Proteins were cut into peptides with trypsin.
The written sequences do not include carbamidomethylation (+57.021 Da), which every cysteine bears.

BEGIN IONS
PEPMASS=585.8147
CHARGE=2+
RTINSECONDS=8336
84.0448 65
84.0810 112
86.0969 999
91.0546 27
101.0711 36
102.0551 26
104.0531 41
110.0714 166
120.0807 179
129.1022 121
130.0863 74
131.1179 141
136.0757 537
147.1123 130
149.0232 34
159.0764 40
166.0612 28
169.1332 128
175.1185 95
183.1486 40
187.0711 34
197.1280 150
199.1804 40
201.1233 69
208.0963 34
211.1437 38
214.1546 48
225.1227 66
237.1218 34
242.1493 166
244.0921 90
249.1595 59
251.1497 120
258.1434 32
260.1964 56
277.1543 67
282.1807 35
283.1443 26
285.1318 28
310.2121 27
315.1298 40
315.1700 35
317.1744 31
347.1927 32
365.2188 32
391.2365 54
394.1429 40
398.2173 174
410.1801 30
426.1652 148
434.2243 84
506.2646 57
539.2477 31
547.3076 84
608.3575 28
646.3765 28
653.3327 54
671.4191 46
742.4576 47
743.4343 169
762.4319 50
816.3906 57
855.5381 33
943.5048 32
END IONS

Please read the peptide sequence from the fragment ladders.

Precursor: m/z 585.8147; charge: 2+; neutral mass: 1169.615 Da.

Series: y; read from: C-terminus; start: water plus a proton (19.018):
y1 147.1123: +128.0945 = K
y2 260.1964: +113.0841 = L/I
y3 391.2365: +131.0401 = M
y4 506.2646: +115.0281 = D
y5 653.3327: +147.0681 = F
y6 816.3906: +163.0579 = Y
Last y ion to MH+: 354.23 = a stretch that the mass alone does not identify

Sequence with mass gaps: [354.23 Da]YFDMLK. L stands for leucine or isoleucine, which have the same mass.

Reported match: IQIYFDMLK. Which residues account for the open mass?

IQI accounts for the 354.23 gap (calc. 354.227).
Whole peptide: calculated 1169.615 Da, measured 1169.615.

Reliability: high
Peak assignments: Imm-Q-NH3 = 84.0448; Imm-K-NH3 = 84.0810; Imm-L/I = 86.0969; Imm-Q = 101.0711; Imm-M = 104.0531; Imm-F = 120.0807; y1-H2O = 129.1022; y1-NH3 = 130.0863; Imm-Y = 136.0757; y1 = 147.1123; a2 = 214.1546; b2-NH3 = 225.1227; b2 = 242.1493; IY-CO internal = 249.1595; y2 = 260.1964; IY internal = 277.1543; y3 = 391.2365; FDM internal = 394.1429; YFD internal = 426.1652; y4 = 506.2646; IYFD internal = 539.2477; y5 = 653.3327; y6 = 816.3906